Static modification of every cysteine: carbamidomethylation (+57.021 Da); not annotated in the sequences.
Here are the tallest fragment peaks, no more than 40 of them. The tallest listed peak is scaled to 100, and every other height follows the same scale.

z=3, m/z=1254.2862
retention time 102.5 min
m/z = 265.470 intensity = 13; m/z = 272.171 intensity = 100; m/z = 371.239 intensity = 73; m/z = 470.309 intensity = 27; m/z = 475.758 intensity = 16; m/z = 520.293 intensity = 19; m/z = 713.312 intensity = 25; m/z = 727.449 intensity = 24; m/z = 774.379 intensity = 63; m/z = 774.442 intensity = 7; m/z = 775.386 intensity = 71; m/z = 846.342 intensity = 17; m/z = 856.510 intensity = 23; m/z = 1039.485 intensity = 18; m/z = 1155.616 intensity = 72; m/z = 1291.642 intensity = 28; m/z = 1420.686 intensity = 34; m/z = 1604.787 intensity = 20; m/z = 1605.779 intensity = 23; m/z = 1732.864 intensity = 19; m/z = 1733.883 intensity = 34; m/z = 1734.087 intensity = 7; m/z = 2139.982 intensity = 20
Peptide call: TVDPKDDSSTPVLQLETAMGAAIECFEGASAVVVPR (60%)
Neutral mass: 3759.837 Da
Matched peaks:
y2	272.171
y3	371.239
y13	1420.686
y12	1291.642
y4	470.309
y7	727.449
y17	1732.864

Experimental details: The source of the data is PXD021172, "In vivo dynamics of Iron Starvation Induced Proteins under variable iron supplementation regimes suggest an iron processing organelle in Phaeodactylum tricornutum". Derived from Phaeodactylum tricornutum. Experimental condition: material: cells. The peptides come from proteins digested with trypsin. Acquisition instrument: Q Exactive Plus.